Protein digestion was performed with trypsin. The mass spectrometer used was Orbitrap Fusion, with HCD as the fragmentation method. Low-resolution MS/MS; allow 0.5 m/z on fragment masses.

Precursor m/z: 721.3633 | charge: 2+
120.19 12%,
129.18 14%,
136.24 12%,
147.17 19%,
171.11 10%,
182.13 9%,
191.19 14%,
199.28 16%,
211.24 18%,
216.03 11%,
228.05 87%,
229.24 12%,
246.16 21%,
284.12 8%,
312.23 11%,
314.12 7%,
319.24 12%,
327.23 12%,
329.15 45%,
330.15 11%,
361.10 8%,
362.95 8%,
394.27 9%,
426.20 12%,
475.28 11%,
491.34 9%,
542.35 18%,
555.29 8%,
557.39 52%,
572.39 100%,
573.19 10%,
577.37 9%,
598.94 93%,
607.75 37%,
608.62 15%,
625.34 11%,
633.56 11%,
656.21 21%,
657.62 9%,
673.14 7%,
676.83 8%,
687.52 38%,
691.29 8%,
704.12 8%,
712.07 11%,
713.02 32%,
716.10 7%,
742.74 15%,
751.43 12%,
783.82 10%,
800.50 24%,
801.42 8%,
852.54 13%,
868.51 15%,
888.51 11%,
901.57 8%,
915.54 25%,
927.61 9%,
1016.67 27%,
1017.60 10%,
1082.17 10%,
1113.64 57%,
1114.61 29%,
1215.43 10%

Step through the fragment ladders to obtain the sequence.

Neutral mass 1440.712 Da (precursor m/z 721.3633, 2+).

The y-ion series, read from the C-terminus, with a start of 19.018 (water plus a proton):
y1 147.17: +128.15 = K/Q
y2 246.16: +98.99 = V
y3 361.10: +114.94 = D
y4 475.28: +114.18 = N
y5 572.39: +97.11 = P
y6 687.52: +115.13 = D
y7 800.50: +112.98 = L/I
y8 915.54: +115.04 = D
y9 1016.67: +101.13 = T
y10 1113.64: +96.97 = P
Step from the last y ion to MH+: 328.08 = unidentified residues

Reading from the N-terminal end, the b series starts at a proton (1.007):
b2 228.05: +227.04 = a gap consistent with A + R, or K/Q + V, or L/I + N
b3 329.15: +101.10 = T
b4 426.20: +97.05 = P

That gives <gap 227.04>TPTDLDPNDV(K/Q); these steps do not settle the rest. L stands for leucine or isoleucine, which have the same mass.

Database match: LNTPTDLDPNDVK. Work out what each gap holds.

LN accounts for the 227.04 gap (calc. 227.127).
The whole peptide comes to 1440.710 Da, against 1440.712 measured.

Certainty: 99%
Fragment annotation:
129.18	y1-H2O
147.17	y1
211.24	b2-NH3
228.05	b2
246.16	y2
312.23	b3-NH3
329.15	b3
361.10	y3
426.20	b4
475.28	y4
555.29	y5-NH3
557.39	y10++
572.39	y5
573.19	y5 13C
607.75	y11++
625.34	b6-NH3
687.52	y6
800.50	y7
801.42	y7 13C
852.54	b8-H2O
915.54	y8
1016.67	y9
1017.60	y9 13C
1113.64	y10
1114.61	y10 13C